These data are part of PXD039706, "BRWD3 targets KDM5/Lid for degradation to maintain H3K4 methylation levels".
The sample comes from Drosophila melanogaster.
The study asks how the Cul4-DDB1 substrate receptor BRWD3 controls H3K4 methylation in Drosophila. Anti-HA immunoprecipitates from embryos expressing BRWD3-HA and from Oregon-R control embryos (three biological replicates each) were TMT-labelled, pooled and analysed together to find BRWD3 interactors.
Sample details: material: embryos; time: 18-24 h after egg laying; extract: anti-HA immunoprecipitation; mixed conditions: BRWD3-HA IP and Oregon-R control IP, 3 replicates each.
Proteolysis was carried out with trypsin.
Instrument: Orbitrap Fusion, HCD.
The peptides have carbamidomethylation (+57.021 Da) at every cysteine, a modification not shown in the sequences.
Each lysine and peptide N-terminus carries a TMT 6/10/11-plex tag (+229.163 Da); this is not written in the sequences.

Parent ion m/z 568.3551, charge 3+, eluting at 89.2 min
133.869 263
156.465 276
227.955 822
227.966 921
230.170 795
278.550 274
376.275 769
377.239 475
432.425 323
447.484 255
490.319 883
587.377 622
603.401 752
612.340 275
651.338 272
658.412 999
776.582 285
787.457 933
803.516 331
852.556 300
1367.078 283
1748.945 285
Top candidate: FPLAEITVLNK, high
Modifications: only the fixed ones
Chemical formula: C75[13C]8H137N15[15N]2O20
Matched intensity: 58%
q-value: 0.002
Residues whose order the peaks leave open: P2-L3, T7-V8
Fragment ions: 230.170 = cleaved tag; 376.275 = y1; 377.239 = b1; 490.319 = y2; 587.377 = b3; 603.401 = y3; 658.412 = b4; 787.457 = b5; 803.516 = y5